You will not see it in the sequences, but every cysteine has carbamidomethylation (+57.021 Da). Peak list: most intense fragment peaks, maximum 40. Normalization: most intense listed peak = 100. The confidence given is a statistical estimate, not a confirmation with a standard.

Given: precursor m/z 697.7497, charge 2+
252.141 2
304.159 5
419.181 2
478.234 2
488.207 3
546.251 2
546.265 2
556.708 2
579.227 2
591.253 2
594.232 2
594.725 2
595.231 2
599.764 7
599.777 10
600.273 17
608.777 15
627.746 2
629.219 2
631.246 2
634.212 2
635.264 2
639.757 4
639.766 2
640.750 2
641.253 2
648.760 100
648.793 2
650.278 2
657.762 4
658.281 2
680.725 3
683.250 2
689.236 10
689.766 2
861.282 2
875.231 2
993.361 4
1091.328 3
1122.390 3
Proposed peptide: HRS[Phospho]NSFS[Phospho]DER, probability 50% or HRSNS[Phospho]FS[Phospho]DER, probability 30% or HRS[Phospho]NS[Phospho]FSDER, probability 15%
The site of the modification is ambiguous.
Protein's organism: Homo sapiens
Precursor neutral mass: 1393.485 Da
Interpreted peaks (best match):
304.159 y2
419.181 y3
629.219 y9²⁺
1091.328 b8
488.207 y4-H3PO4
993.361 b8-H3PO4
1122.390 b9-H3PO4
648.760 p-H3PO4²⁺
689.236 p-NH3²⁺

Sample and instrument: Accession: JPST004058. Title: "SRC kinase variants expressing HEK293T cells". Taxon: Homo sapiens. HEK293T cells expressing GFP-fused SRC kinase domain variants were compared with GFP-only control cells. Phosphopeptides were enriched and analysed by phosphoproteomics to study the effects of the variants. Recorded for this sample: strain: HEK293T; material: cell lysate; extract: TiO2 phosphopeptide enrichment. Digestion of the proteins employed trypsin.